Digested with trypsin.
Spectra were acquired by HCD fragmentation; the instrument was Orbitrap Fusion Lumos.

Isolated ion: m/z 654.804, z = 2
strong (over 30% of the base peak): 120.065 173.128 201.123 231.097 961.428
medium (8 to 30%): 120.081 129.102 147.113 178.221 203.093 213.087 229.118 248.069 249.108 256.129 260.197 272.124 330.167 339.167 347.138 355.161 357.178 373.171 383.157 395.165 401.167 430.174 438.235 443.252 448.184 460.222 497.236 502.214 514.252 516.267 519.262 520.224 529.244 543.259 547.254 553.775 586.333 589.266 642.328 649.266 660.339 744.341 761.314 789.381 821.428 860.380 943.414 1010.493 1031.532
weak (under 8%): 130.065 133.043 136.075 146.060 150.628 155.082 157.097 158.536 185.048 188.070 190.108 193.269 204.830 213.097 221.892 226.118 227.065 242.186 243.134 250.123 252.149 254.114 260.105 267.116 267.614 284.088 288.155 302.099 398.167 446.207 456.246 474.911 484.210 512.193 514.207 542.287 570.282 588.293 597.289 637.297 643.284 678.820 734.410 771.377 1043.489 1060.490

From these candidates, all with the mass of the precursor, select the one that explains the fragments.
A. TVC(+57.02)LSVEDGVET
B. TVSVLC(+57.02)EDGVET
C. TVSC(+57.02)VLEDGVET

C
Matched b and y fragment ions: 9 for A, 10 for B and 12 for C.

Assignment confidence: 99%
Peak assignments: {"y(1)": 120.065, "int GV-CO": 129.102, "Imm-C(cam)": 133.043, "int GV": 157.097, "a(2)": 173.128, "b(2)": 201.123, "int VE": 229.118, "y(2)-H2O": 231.097, "int LE": 243.134, "int SC(+57.02)": 248.069, "y(2)": 249.108, "int C(+57.02)V": 260.105, "int DGV": 272.124, "int EDG-H2O": 284.088, "b(3)": 288.155, "int EDG": 302.099, "y(3)-H2O": 330.167, "int VSC(+57.02)": 347.138, "int EDGV": 401.167, "b(4)-H2O": 430.174, "int VSC(+57.02)V": 446.207, "b(4)": 448.184, "int SC(+57.02)VL": 460.222, "y(5)-H2O": 502.214, "a(5)": 519.262, "y(5)": 520.224, "b(5)-H2O": 529.244, "b(5)": 547.254, "b(6)-H2O": 642.328, "y(6)": 649.266, "b(6)": 660.339, "y(7)-H2O": 744.341, "b(7)": 789.381, "b(9)-H2O": 943.414, "b(9)": 961.428, "b(10)": 1060.490}